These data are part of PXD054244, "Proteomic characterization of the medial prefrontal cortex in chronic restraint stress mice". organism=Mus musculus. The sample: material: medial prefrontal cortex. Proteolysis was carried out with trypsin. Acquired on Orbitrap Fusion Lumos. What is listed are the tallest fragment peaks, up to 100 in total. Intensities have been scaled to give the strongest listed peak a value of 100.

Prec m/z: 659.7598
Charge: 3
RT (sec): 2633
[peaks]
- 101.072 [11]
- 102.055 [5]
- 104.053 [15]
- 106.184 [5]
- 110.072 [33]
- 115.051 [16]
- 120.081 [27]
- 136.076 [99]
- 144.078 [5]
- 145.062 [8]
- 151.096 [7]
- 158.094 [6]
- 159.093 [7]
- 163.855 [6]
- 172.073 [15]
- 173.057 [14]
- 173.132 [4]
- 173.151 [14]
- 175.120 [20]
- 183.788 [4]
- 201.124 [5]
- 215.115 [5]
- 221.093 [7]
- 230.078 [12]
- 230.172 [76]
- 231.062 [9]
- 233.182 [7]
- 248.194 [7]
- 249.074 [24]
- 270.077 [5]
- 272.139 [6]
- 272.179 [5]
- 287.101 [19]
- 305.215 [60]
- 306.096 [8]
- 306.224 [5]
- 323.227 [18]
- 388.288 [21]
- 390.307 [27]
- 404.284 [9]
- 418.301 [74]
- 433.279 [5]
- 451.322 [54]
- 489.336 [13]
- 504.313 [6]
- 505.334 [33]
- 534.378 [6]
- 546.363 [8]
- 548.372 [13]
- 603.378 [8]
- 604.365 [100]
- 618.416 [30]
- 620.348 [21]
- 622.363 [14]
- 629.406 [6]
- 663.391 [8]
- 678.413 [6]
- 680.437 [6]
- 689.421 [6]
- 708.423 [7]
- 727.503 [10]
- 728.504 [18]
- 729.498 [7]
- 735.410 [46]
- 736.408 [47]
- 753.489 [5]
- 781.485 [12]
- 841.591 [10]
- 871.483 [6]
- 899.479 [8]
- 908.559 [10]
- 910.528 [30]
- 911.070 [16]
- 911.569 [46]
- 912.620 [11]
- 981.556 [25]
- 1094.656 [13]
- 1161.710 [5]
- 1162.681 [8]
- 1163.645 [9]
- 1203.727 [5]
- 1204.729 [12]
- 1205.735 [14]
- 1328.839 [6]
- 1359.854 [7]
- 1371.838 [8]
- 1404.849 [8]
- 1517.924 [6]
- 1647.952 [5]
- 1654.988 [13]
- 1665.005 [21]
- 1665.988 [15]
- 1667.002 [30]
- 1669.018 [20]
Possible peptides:
  (+304.21)-LSIYEALK(+304.21)K(+304.21) (prob. 99%)
PTMs: a TMTpro tag on the N-terminus, a TMTpro tag on K8 and a TMTpro tag on K9 | Molecular formula: C74[13C]21H160N14[15N]6O23 | Precursor mass error: +4.2 ppm | Bonds covered: 8 of 8 | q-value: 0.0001 | Source protein: Plectin (Plec, Q9QXS1) | Residues: 3182-3190 | Protein's organism: Mus musculus | Neutral mass: 1976.258 Da | Residues whose order the peaks leave open: none
Peak annotations: 102.055 [immonium E], 136.076 [immonium Y], 305.215 [intact tag], 390.307 [a1], 418.301 [b1], 451.322 [y1], 505.334 [b2], 534.378 [y4^2], 618.416 [b3], 680.437 [y6^2], 753.489 [a4], 781.485 [b4], 910.528 [b5], 981.556 [b6], 1094.656 [b7], 1359.854 [y6]